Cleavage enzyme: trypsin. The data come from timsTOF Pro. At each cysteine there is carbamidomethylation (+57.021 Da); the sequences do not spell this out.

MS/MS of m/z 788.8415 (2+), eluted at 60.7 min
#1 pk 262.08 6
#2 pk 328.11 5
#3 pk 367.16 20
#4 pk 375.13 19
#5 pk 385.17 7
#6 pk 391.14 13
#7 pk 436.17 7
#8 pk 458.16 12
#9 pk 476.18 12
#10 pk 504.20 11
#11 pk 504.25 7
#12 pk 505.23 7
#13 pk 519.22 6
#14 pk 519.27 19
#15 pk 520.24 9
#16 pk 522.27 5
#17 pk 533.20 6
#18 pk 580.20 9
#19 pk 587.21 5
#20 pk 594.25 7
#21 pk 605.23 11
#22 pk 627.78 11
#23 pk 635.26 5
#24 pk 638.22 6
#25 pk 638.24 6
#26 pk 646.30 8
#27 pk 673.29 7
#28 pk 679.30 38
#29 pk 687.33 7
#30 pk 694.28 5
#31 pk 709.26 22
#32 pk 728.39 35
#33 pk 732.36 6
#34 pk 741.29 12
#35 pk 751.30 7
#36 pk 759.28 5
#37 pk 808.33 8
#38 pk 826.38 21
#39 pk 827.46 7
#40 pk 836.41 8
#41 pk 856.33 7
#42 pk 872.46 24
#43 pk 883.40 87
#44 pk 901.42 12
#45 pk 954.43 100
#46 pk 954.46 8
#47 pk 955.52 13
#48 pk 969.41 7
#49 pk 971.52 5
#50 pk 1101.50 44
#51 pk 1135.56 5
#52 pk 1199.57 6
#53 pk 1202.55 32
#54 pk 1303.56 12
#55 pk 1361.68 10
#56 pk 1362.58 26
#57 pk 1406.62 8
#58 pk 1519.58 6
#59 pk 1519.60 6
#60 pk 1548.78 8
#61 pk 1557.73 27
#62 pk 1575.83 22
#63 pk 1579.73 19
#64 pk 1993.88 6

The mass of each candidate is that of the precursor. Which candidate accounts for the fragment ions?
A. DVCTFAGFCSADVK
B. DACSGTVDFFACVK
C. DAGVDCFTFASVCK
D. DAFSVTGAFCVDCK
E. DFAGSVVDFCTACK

Answer: A (DVCTFAGFCSADVK).

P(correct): 0.99
Explained peaks:
375.13  b3
458.16  b4-H2O
476.18  b4
519.27  y5
605.23  b5-H2O
673.29  y12-NH3++
679.30  y6
694.28  b6
751.30  b7
826.38  y7
883.40  y8
954.43  y9
1101.50  y10
1202.55  y11
1362.58  y12